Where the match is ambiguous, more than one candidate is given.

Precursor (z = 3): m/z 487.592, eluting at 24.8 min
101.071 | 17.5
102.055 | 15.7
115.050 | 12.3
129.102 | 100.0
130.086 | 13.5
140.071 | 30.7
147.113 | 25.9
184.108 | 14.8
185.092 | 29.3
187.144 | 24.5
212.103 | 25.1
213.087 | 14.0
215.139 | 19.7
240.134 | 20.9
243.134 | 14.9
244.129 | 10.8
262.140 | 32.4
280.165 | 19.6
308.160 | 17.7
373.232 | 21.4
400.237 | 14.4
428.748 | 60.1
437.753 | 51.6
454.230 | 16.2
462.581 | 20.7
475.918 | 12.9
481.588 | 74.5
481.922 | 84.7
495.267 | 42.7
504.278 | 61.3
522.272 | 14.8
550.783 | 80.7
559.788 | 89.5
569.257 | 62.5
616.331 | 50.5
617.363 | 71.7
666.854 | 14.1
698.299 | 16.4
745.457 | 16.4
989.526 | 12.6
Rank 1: QTIEDEKLK[+114.0429]DK, 99%
Molecular formula: C61H105N17O24; Theoretical neutral mass: 1459.7518 Da; Share of listed intensity explained: 85%; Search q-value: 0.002; Protein's organism: Caenorhabditis elegans
Annotation:
- 147.11: y1
- 262.14: y2
- 504.28: y3
- 617.36: y4
- 745.46: y5
- 373.23: y5²⁺
- 437.75: y6²⁺
- 989.53: y7
- 495.27: y7²⁺
- 559.79: y8²⁺
- 616.33: y9²⁺
- 666.85: y10²⁺
- 129.10: y1-H2O
- 130.09: y1-NH3
- 244.13: y2-H2O
- 428.75: y6-H2O²⁺
- 550.78: y8-H2O²⁺
- 212.10: b2-H2O
- 213.09: b2-NH3
- 454.23: b4-H2O
- 569.26: b5-H2O
- 698.30: b6-H2O
- 101.07: a1
- 481.59: precursor-H2O³⁺
- 187.14: TI-CO internal
- 215.14: TI internal
- 243.13: IE internal
- 102.06: immonium E
- 481.92: precursor-H2O³⁺ iso1

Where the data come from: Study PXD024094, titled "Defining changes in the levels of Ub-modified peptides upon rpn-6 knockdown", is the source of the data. The sample was taken from Caenorhabditis elegans. Protease used: trypsin. For these measurements the instrument was Q Exactive HF and fragmentation was done by HCD.